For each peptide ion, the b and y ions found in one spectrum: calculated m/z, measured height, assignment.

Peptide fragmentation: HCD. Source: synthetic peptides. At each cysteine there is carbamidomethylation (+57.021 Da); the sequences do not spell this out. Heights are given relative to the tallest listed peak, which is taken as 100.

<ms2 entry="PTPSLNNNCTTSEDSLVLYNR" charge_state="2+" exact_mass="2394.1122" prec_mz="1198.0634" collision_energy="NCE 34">
<productMz>175.1190 565.3093 664.3777 864.4938 1195.5953 1397.6907</productMz>
<relInt>90 90 95 96 100 91</relInt>
<label>"y(1)" "y(4)" "y(5)" "y(7)" "y(10)" "y(12)"</label>
</ms2>

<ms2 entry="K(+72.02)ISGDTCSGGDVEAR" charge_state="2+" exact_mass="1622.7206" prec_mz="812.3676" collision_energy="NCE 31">
<productMz>175.1190 246.1561 314.2074 375.1987 401.2395 458.2609 474.2671 475.7035 573.2878 575.7377 583.7408 589.2940 646.3155 674.3356 703.3369 790.3690 950.3996 978.4197 1223.4957</productMz>
<relInt>57 56 100 25 59 14 36 1 9 1 2 4 13 4 32 51 1 2 15</relInt>
<label>"y(1)" "y(2)" "b(2)" "y(3)" "b(3)" "b(4)" "y(4)" "y(9)^2" "b(5)" "b(11)^2" "y(11)^2" "y(5)" "y(6)" "b(6)" "y(7)" "y(8)" "y(9)" "b(9)" "y(12)"</label>
</ms2>

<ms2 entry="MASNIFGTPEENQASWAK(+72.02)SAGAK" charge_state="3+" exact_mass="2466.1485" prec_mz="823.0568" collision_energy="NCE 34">
<productMz>147.1128 203.0849 218.1499 275.1714 290.1169 346.2085 404.1598 433.2405 445.7402 489.2562 517.2439 633.3566 664.3123 704.3937 822.3815 823.3945 890.4730 977.5051 1048.5422 1176.6007 1290.6437 1419.6863 1548.7289 1645.7816</productMz>
<relInt>20 15 10 25 8 25 19 61 4 13 26 49 5 67 18 29 47 100 58 8 12 8 4 5</relInt>
<label>"y(1)" "b(2)" "y(2)" "y(3)" "b(3)" "y(4)" "b(4)" "y(5)" "y(8)^2" "y(9)^2" "b(5)" "y(6)" "b(6)" "y(7)" "b(8)" "y(15)^2" "y(8)" "y(9)" "y(10)" "y(11)" "y(12)" "y(13)" "y(14)" "y(15)"</label>
</ms2>